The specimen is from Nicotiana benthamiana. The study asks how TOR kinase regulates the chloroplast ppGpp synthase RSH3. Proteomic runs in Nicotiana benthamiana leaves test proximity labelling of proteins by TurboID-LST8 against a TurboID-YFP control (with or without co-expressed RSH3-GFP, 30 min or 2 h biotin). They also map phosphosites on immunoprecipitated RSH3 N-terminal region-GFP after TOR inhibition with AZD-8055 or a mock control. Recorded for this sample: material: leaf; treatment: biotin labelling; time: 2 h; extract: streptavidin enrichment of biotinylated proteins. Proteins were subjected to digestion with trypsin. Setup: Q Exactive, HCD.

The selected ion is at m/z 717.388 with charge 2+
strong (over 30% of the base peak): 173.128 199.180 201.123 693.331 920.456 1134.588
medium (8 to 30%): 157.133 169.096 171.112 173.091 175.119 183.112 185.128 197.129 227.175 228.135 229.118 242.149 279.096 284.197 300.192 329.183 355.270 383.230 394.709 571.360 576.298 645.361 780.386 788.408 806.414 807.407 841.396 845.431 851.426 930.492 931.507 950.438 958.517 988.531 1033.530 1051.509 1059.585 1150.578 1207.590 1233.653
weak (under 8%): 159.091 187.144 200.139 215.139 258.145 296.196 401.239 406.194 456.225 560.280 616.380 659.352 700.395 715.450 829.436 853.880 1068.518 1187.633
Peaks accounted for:
| m/z | ion |
|---|---|
| 175.119 | y1 |
| 693.331 | y7 |
| 806.414 | y8 |
| 920.456 | y9 |
| 1134.588 | y11 |
| 1233.653 | y12 |
| 201.123 | b2 |
| 300.192 | b3 |
| 401.239 | b4 |
| 788.408 | y8-H2O |
| 394.709 | y8-H2O++ |
| 183.112 | b2-H2O |
| 383.230 | b4-H2O |
| 173.128 | a2 |
| 187.144 | int(TL-CO) |
| 197.129 | int(TL-H2O) |
| 200.139 | int(LN-CO) |
| 215.139 | int(TL) |
| 228.135 | int(LN) |
| 329.183 | int(TLN) |
Shortlist:
1) SIVTLNLPSYGGGR	99%
Molecular formula: C63H104N18O20 | Theoretical neutral mass: 1432.7674 Da | Backbone bonds with an ion: 7 of 13 | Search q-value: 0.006 | Neutral mass: 1432.761 Da | Residues the ladder does not order: S1-I2, P8-G13